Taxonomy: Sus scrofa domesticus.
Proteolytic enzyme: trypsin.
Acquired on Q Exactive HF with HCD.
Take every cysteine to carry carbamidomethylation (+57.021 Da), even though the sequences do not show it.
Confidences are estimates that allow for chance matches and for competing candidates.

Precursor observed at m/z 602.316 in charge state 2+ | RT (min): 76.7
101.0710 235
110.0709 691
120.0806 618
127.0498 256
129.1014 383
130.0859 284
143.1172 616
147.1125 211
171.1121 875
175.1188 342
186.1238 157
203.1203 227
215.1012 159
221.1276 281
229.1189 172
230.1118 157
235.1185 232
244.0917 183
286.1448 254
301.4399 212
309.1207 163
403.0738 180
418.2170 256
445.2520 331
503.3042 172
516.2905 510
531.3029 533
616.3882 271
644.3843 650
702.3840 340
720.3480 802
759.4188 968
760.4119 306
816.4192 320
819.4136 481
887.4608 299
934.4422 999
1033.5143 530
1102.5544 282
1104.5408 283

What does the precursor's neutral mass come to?
From (m/z − 1.00728) × 2 we get 1202.617 Da.

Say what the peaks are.
y1 = 175.12 | y6 = 720.35 | y7 = 819.41 | y8 = 934.44 | y9 = 1033.51 | y10 = 1104.54 | b2 = 171.11 | a2 = 143.12

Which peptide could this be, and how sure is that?
1) VAVDVSEELSR (high)

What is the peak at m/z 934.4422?
The ion y8 accounts for m/z 934.4422: the last 8 residues (DVSEELSR), charge 1+.

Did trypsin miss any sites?
No.

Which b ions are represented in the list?
b2.